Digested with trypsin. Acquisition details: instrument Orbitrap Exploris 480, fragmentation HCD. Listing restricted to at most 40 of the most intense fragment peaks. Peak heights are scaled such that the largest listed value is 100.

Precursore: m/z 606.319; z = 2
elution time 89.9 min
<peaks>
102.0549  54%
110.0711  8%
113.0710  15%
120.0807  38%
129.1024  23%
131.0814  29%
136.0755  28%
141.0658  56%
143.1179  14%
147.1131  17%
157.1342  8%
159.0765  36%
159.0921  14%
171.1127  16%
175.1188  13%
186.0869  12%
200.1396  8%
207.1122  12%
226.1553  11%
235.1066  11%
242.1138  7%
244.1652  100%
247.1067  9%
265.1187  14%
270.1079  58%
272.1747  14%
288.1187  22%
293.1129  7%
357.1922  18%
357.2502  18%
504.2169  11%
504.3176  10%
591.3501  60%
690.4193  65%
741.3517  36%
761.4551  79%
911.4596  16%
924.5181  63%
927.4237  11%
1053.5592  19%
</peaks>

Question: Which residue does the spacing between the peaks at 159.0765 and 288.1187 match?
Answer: The peaks are 129.0422 apart, matching glutamate (E) with residue mass 129.0426.

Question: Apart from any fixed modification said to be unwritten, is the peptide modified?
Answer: None to report.

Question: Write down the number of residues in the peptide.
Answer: 11 residues.

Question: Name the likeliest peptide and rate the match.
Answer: {"GTEYAVSFLPK": "99%"}

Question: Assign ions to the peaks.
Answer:
mz,ion
102.0549,immonium E
120.0807,immonium F
129.1024,y1-H2O
131.0814,a2
136.0755,immonium Y
141.0658,b2-H2O
143.1179,int(AV-CO)
147.1131,y1
159.0765,b2
171.1127,int(AV)
207.1122,int(YA-CO)
226.1553,y2-H2O
235.1066,int(YA)
244.1652,y2
265.1187,int(EY-CO)
270.1079,b3-H2O
288.1187,b3
293.1129,int(EY)
357.2502,y3
504.3176,y4
591.3501,y5
690.4193,y6
761.4551,y7
924.5181,y8
1053.5592,y9

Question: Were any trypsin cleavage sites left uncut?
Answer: Missed cleavages: none.

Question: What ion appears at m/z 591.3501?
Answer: Identity of m/z 591.3501: y5 - the last 5 residues (SFLPK), charge 1+.

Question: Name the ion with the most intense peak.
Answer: Ion y2 is the peak at m/z 244.1652: the last 2 residues (PK), charge 1+.

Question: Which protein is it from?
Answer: Nitrogen regulatory protein P-II (glnK, Q1MAI9, Rhizobium johnstonii), residues 48 to 58; the same sequence is also encoded elsewhere (other genes: 3).